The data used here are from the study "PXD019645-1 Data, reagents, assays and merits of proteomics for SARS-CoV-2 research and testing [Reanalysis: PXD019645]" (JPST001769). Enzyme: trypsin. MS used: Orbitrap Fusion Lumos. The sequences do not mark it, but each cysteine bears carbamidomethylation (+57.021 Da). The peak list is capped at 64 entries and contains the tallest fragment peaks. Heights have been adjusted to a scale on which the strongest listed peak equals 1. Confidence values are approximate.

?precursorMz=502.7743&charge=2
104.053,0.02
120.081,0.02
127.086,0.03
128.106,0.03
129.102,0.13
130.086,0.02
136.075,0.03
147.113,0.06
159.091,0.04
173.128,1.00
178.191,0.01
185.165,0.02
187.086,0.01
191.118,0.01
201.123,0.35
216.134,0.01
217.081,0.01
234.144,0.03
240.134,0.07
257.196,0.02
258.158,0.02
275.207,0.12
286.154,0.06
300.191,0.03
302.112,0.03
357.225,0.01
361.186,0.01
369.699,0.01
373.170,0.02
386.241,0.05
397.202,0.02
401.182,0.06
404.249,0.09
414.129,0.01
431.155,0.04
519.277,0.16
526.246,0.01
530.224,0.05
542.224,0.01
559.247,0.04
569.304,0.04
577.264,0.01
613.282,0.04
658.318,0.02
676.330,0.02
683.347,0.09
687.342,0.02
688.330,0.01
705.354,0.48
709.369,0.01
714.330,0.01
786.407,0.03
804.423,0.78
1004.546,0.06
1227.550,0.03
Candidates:
1. SIVWDEKK | 0.99
PTMs: none; Calculated monoisotopic mass: 1003.5338 Da; Precursor error: +0.2 ppm; Matched intensity: 83%; Bonds covered: 6 of 7; Measured neutral mass: 1003.534 Da; Residues whose order the peaks leave open: S1-I2
Interpreted peaks: 147.11 is y1 +K, 275.21 is y2 +K, 404.25 is y3 +E, 519.28 is y4 +D, 705.35 is y5 +W, 804.42 is y6 +V, 201.12 is b2 +SI, 300.19 is b3 +V, 129.10 is y1-H2O, 130.09 is y1-NH3, 257.20 is y2-H2O, 386.24 is y3-H2O, 687.34 is y5-H2O, 688.33 is y5-NH3, 786.41 is y6-H2O, 173.13 is a2, 258.16 is VW-CO internal, 286.15 is VW internal, 302.11 is WD internal, 373.17 is DEK internal, 401.18 is VWD internal, 431.16 is WDE internal, 530.22 is VWDE internal, 559.25 is WDEK internal, 159.09 is imm W